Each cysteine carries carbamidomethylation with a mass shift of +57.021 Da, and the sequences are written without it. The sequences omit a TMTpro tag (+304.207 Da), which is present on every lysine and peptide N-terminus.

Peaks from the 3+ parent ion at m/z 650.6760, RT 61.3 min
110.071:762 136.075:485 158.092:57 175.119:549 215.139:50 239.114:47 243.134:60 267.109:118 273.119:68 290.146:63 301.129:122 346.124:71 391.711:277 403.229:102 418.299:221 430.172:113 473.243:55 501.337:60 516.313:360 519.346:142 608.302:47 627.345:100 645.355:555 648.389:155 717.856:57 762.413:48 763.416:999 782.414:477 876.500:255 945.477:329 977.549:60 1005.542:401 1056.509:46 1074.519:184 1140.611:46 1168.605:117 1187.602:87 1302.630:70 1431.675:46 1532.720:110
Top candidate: LTEDLEYHELLDR
ID confidence: 99%
Other possibilities: n/a
Molecular formula: C80[13C]7H137N19[15N]2O29
Mass error: -0.3 ppm
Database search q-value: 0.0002
Source protein: Oxysterol-binding protein 1 (OSBP, P22059)
Residues: 450-462
Precursor neutral mass: 1949.006 Da
Peak assignments:
  110.071 Imm-H
  136.075 Imm-Y
  158.092 y1-NH3+
  175.119 y1+
  215.139 internal LE-CO
  239.114 internal HE-CO
  243.134 internal LE
  267.109 internal HE
  273.119 y2-NH3+
  290.146 y2+
  301.129 internal YH
  346.124 internal TED
  391.711 y6++
  403.229 y3+
  418.299 b1+
  430.172 internal EYH
  473.243 y7++
  501.337 b2-H2O+
  516.313 y4+
  519.346 b2+
  627.345 y5-H2O+
  645.355 y5+
  648.389 b3+
  717.856 b9++
  763.416 b4+
  782.414 y6+
  876.500 b5+
  945.477 y7+
  977.549 a6+
  1005.542 b6+
  1056.509 y8-H2O+
  1074.519 y8+
  1140.611 a7+
  1168.605 b7+
  1187.602 y9+
  1302.630 y10+
  1431.675 y11+
  1532.720 y12+

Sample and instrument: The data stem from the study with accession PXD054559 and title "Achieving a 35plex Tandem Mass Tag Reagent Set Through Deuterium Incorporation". Taxonomy: Homo sapiens. Protein digestion was performed with trypsin. Fragmentation by HCD.